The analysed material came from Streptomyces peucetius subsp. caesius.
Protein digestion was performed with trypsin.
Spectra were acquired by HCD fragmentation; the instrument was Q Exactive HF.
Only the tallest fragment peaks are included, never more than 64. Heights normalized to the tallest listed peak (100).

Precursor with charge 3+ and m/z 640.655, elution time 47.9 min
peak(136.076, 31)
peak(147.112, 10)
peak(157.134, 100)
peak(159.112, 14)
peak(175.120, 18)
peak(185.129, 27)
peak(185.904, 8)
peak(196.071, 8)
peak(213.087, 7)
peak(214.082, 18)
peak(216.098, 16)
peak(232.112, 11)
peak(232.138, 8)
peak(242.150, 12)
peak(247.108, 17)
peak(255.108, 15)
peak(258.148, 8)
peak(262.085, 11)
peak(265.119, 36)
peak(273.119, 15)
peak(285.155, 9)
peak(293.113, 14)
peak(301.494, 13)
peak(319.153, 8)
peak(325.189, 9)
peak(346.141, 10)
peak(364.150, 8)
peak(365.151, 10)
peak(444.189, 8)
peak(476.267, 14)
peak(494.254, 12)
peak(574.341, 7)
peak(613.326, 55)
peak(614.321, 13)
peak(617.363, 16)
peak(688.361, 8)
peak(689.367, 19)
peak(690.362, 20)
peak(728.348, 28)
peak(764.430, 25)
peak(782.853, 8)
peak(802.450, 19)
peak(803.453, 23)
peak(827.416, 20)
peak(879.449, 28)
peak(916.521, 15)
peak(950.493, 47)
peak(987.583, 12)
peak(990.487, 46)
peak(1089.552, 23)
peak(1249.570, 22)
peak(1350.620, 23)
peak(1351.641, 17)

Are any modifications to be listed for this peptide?
Yes (carbamidomethylation on C8).

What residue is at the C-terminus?
It is arginine (R).

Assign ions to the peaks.
y1 +R 175.120, y4 +GLM 476.267, y5 +H 613.326, y6 +D 728.348, y7 +V 827.416, y8 +Y 990.487, y9 +V 1089.552, y10 +C[+57.0215] 1249.570, y11 +T 1350.620, b2 +AI 185.129, b3 +G 242.150, a2 157.134, int SQ 216.098, int GSQ-H2O 255.108, int IGS 258.148, int TC[+57.0215] 262.085, int GSQ 273.119, immonium Y 136.076

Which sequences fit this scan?
AIGSQLTC[+57.0215]VYVDHGLMR
P(correct): 0.99

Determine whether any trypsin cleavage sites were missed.
No missed cleavages.

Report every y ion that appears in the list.
y1, y4, y5, y6, y7, y8, y9, y10 and y11.